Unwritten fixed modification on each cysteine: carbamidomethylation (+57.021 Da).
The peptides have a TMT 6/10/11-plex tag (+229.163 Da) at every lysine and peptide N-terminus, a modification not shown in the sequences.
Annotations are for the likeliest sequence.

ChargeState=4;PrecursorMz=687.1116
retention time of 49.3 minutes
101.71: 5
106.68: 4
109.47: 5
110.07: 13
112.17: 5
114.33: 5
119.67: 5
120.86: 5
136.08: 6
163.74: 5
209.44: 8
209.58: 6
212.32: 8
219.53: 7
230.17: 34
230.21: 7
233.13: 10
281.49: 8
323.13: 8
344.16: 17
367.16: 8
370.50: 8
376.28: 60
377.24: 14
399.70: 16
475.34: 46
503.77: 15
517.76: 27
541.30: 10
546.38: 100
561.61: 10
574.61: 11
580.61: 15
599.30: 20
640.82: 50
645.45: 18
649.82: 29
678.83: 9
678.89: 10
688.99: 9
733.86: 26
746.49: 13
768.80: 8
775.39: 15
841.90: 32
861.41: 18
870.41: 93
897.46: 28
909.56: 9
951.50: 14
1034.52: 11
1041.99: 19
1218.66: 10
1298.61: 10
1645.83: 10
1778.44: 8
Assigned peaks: 376.28 y1 +K, 475.34 y2 +V, 546.38 y3 +A, 645.45 y4 +V, 746.49 y5 +T, 909.56 y6 +Y, 399.70 b6++, 897.46 b7 +V, 1034.52 b8 +H, 517.76 b8++, 599.30 b9++ +Y, 649.82 b10++ +T, 733.86 b12++ +PA, 841.90 b14++ +TD, 561.61 b14+++, 870.41 b15++ +G, 580.61 b15+++, 640.82 b10-H2O++, 775.39 b13-H2O++, 861.41 b15-H2O++, 1041.99 b18-H2O++, 110.07 imm H, 136.08 imm Y, 230.17 whole tag
Likeliest peptide: GDGTHTVHYTPATDGPYTVAVK
Conf.: almost certain
Mods: only the fixed ones
Formula: C117[13C]8H191N29[15N]2O38
Monoisotopic mass: 2744.4175 Da
Bond coverage: 14 of 21
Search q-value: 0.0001
Protein match: Calponin-homology (CH) domain-containing protein (FLNC, A0ABI7X0H7)
Protein's organism: Felis catus
Observed mass: 2744.417 Da
Order taken from the database: G1-T6, P11-A12, T13-D14

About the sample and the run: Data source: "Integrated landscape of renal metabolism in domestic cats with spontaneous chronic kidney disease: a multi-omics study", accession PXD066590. Species: Felis catus. Experimental condition: material: kidney medulla. Proteins were digested with trypsin. Run on Orbitrap Fusion Lumos.